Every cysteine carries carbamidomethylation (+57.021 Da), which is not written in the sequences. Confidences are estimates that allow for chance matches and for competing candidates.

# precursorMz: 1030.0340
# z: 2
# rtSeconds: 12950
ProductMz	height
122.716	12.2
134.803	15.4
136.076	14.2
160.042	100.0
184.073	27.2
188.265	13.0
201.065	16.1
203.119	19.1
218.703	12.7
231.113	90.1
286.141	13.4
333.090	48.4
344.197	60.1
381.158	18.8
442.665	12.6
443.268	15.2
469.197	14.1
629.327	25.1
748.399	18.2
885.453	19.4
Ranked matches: {"[Delta:H(2)C(2)]-FGIVEGLMTTVHATTATQR": "about even, 40%"}
Annotation:
748.399,y_7+
885.453,y_8+
231.113,b_2+
344.197,b_3+
443.268,b_4+
629.327,b_6+
203.119,a_2+
286.141,internal VEG

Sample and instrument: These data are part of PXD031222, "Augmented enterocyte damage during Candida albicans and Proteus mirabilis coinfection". The study covers Candida albicans and Proteus mirabilis HI4320. The study asks why coinfection of enterocytes with Candida albicans and Proteus mirabilis causes more host cell damage than either microbe alone. For proteomics, P. mirabilis was grown in plain cell culture medium (KBM) or in Candida-conditioned KBM (CCM) for 5 h. Bacterial pellets (proteome) and supernatants (secretome) were analysed to compare hemolysin HpmA abundance. Experimental condition: strain: HI4320; medium: KBM cell culture medium; treatment: none (unconditioned medium); time: 5 h. The digest was prepared with trypsin. Analysis was carried out on Q Exactive HF.